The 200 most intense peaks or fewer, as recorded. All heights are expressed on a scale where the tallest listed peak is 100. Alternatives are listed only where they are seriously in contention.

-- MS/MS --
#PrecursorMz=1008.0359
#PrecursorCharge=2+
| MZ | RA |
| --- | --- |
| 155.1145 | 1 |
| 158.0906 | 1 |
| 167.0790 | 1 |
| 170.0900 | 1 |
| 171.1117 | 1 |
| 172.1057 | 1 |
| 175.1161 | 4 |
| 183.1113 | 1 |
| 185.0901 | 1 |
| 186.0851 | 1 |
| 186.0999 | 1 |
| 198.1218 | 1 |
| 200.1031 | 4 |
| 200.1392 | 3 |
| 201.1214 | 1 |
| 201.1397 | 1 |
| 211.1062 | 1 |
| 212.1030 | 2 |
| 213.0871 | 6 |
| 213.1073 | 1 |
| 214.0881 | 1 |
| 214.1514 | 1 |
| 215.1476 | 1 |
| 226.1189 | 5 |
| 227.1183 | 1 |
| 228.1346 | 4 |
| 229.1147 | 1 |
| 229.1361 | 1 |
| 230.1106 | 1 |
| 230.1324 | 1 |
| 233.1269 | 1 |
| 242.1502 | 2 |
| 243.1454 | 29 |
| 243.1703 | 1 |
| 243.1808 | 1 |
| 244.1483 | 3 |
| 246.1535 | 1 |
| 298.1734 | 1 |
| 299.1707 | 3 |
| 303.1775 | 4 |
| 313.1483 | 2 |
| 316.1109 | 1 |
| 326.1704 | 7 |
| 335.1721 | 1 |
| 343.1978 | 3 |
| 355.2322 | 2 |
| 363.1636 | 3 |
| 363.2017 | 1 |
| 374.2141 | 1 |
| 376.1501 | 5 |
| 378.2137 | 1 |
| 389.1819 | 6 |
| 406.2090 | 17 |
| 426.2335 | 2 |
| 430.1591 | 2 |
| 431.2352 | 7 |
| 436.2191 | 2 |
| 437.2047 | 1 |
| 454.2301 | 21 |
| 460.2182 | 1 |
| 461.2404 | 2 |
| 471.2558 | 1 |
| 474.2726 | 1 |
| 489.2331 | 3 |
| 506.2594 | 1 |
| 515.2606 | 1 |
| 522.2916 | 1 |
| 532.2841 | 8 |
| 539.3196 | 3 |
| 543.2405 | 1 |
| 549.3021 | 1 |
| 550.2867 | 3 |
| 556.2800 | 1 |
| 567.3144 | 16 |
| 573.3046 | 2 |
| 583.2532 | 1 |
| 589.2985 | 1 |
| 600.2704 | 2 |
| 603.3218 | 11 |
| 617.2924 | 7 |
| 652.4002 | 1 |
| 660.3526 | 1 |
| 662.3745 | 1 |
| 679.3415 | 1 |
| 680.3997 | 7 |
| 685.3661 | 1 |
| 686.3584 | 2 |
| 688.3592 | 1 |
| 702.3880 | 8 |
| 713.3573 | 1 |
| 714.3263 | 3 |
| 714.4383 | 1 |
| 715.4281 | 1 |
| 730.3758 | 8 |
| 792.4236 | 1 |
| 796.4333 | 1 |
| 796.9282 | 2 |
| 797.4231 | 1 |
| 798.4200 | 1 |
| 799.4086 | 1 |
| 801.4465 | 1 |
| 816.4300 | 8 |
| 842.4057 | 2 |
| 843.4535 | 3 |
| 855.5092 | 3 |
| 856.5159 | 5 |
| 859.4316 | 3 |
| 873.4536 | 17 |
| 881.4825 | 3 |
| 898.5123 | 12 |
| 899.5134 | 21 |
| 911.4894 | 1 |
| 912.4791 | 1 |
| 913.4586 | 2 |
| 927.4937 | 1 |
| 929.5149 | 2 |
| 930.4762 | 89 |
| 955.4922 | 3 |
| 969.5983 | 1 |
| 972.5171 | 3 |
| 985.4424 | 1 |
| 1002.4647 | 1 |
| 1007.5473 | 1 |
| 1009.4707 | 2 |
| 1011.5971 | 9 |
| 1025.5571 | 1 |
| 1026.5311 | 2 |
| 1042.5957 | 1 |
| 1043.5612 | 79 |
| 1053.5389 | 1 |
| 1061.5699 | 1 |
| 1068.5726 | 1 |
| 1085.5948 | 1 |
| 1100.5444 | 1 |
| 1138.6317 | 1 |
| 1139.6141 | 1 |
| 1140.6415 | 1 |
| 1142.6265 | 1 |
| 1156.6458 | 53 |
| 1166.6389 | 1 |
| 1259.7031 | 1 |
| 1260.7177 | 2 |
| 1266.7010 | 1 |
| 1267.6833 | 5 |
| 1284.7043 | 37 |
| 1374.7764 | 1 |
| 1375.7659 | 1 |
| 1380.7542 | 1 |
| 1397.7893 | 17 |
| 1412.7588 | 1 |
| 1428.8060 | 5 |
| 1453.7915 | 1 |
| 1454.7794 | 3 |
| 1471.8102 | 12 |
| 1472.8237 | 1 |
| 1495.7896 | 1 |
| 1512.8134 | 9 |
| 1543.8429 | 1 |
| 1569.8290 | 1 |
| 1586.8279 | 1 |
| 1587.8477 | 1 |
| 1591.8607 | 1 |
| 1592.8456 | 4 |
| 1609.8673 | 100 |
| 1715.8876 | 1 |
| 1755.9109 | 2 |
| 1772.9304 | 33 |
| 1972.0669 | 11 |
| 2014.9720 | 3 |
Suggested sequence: AK[Carbamyl]YPDLQIIGGNVATGAGAR (fair, 80%); alternatively [Carbamyl]-AKYPDLQIIGGNVATGAGAR (speculative, 10%)
Protein match: Inosine-5'-monophosphate dehydrogenase (guaB, A0A330EP11)
Assignments, taking the likeliest candidate:
158.0906  y1-NH3
171.1117  internal IG
200.1031  internal AGA
213.0871  internal PD
214.0881  internal PD isotope
215.1476  a2
226.1189  b2-NH3
228.1346  internal IGG
229.1361  internal IGG isotope
242.1502  internal LQ
243.1454  b2
244.1483  b2 isotope
246.1535  y2
303.1775  y3
326.1704  internal PDL
335.1721  internal K[Carbamyl]Y
355.2322  internal LQI
374.2141  y4
376.1501  internal YPD
378.2137  a3
389.1819  b3-NH3
406.2090  b3
431.2352  y5
454.2301  internal PDLQ
489.2331  internal YPDL
515.2606  y6-NH3
532.2841  y6
567.3144  internal PDLQI
603.3218  y7
680.3997  internal PDLQII
685.3661  y8-NH3
702.3880  y8
713.3573  b6-H2O
796.4333  y17-H2O 2+
796.9282  y17-NH3 2+
797.4231  y17-NH3 2+ isotope
798.4200  y9-H2O
799.4086  y9-NH3
816.4300  y9
842.4057  b7-NH3
859.4316  b7
873.4536  y10
930.4762  y11
955.4922  b8-NH3
972.5171  b8
1025.5571  y12-H2O
1026.5311  y12-NH3
1043.5612  y12
1068.5726  b9-NH3
1085.5948  b9
1138.6317  y13-H2O
1139.6141  y13-NH3
1142.6265  b10
1156.6458  y13
1266.7010  y14-H2O
1267.6833  y14-NH3
1284.7043  y14
1380.7542  y15-NH3
1397.7893  y15
1412.7588  b13
1495.7896  y16-NH3
1512.8134  y16
1591.8607  y17-H2O
1592.8456  y17-NH3
1609.8673  y17
1755.9109  y18-NH3
1772.9304  y18

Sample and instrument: Biological source: Enterobacter cloacae. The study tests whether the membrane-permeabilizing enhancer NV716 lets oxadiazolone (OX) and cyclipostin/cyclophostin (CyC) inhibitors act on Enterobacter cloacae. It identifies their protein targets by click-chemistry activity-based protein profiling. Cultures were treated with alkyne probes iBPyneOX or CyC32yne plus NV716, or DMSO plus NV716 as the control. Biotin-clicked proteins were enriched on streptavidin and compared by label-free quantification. The sample: strain: ATCC 23355; material: cell lysate; extract: streptavidin enrichment of click-labelled proteins. enzyme=trypsin. Note that the instrument was Q Exactive Plus. Fragment m/z values are singly charged equivalents where a charge could be assigned, and as recorded otherwise.